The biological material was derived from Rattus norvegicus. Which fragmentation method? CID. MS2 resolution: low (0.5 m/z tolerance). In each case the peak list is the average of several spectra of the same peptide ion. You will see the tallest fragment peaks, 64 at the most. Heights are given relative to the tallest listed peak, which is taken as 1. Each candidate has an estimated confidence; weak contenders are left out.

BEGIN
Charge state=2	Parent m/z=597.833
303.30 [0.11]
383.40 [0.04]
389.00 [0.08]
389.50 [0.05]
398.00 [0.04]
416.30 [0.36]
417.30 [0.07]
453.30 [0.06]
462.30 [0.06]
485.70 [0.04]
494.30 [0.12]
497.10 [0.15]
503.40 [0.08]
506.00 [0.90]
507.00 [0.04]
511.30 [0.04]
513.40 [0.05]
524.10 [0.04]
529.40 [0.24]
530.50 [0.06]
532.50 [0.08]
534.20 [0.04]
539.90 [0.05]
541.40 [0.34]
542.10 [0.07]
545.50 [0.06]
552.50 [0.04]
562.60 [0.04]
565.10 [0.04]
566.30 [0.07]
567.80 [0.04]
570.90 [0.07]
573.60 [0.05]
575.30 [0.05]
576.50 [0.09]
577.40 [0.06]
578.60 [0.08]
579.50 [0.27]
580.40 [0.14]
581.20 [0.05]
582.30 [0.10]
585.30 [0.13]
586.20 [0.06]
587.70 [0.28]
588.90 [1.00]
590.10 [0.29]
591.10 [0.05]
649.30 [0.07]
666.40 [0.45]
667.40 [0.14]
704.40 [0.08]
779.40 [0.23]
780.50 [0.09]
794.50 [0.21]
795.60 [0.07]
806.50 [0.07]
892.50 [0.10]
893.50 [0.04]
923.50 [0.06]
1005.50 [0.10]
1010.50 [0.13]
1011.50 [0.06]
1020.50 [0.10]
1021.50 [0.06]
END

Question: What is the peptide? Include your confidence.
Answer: {"IASEQHILQR": "99%"}

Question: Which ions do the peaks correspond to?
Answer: 303.30: y2 | 416.30: y3 | 417.30: y3 isotope | 462.30: y7^2+ | 506.00: y8^2+ | 529.40: y4 | 530.50: y4 isotope | 541.40: y9^2+ | 588.90: prec-H2O^2+ | 649.30: b6-NH3 | 666.40: y5 | 667.40: y5 isotope | 779.40: b7 | 780.50: b7 isotope | 794.50: y6 | 795.60: y6 isotope | 892.50: b8 | 893.50: b8 isotope | 923.50: y7 | 1010.50: y8 | 1011.50: y8 isotope | 1020.50: b9 | 1021.50: b9 isotope

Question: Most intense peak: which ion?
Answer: m/z 588.90 corresponds to prec-H2O^2+, i.e. the whole peptide after loss of water.

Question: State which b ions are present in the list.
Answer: b7, b8 and b9.

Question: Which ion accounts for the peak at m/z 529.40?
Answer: It is y4 at m/z 529.40: the last 4 residues (ILQR), charge 1+.

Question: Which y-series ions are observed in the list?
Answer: y2, y3, y4, y5, y6, y7, y8 and y9.